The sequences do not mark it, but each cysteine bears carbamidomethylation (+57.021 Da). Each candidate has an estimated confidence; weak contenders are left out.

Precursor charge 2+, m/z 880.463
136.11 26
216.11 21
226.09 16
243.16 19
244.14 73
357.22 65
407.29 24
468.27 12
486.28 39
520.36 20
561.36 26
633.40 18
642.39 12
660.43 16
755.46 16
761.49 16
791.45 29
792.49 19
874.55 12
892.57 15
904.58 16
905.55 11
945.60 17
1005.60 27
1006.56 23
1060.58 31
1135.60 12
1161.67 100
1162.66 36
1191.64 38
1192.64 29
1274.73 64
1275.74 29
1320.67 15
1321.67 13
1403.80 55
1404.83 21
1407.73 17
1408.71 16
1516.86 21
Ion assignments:
407.29 y3
520.36 y4
633.40 y5
761.49 y6
874.55 y7
945.60 y8
1060.58 y9
1161.67 y10
1274.73 y11
1403.80 y12
1516.86 y13
244.14 b2
357.22 b3
486.28 b4
226.09 b2-H2O
468.27 b4-H2O
216.11 a2
1162.66 y10 isotope
1275.74 y11 isotope
1404.83 y12 isotope
Sequence: NELEITDALQLLMEK
Estimated confidence: confident
Competing matches: -
Theoretical neutral mass: 1758.9074 Da
Intensity explained: 64%
Bonds covered: 11 of 14
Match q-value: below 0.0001
Source protein: Glucose-1-phosphate thymidyltransferase (Nmar_0124, A9A1Q3)
Precursor neutral mass: 1758.911 Da
Residues whose order the peaks leave open: N1-E2, M13-K15

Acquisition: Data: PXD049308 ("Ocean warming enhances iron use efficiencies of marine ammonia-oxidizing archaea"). The sample was prepared from Nitrosopumilus maritimus SCM1. The sample: strain: SCM1; material: whole cells; medium: trace metal clean medium with 1 mM ammonia. The proteins were cleaved with trypsin. Instrument = Orbitrap Fusion. Fragment tolerance: 0.5 m/z.